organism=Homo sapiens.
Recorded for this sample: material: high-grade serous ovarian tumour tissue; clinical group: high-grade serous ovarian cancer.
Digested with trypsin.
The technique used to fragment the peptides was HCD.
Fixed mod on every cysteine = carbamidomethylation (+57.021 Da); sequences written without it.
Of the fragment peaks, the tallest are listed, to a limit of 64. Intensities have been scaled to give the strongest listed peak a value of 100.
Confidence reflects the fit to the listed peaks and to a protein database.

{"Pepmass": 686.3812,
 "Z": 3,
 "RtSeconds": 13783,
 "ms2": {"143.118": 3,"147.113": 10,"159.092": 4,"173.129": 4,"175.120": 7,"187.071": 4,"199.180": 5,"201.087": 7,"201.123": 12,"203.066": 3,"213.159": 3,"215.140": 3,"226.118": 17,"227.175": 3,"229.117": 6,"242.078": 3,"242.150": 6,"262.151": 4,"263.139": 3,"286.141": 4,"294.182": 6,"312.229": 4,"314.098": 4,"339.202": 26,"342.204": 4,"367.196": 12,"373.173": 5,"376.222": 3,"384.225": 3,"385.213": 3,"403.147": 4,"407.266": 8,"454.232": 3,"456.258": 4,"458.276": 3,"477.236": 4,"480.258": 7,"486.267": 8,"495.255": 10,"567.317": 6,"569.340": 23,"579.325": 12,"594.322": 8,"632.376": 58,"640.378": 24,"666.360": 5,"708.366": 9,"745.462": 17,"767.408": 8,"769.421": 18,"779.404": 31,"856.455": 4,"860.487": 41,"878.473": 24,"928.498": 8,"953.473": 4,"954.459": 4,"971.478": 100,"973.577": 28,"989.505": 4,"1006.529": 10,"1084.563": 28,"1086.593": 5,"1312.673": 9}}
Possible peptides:
1. RELGLAESDIIDIPQLFK, probability 99%
Modifications: none
Mass error: +0.6 ppm
Explained intensity: 68%
Cleavages seen: 13 of 17
From protein: Protein-arginine deiminase type-4 (PADI4, Q9UM07)
Location: 555-572
Observed mass: 2056.122 Da
Labelled peaks: {"147.113": "y1", "294.182": "y2", "407.266": "y3", "632.376": "y5", "745.462": "y6", "860.487": "y7", "973.577": "y8", "456.258": "b4", "569.340": "b5", "640.378": "b6", "769.421": "b7", "385.213": "b7++", "856.455": "b8", "971.478": "b9", "1084.563": "b10", "1312.673": "b12", "953.473": "b9-H2O", "954.459": "b9-NH3", "477.236": "b9-H2O++", "199.180": "int. II-CO", "201.087": "int. AE", "201.123": "int. DI-CO", "203.066": "int. SD", "226.118": "int. PQ", "227.175": "int. II", "229.117": "int. DI", "242.150": "int. QL", "339.202": "int. IPQ", "342.204": "int. DII", "403.147": "int. AESD", "454.232": "int. DIPQ"}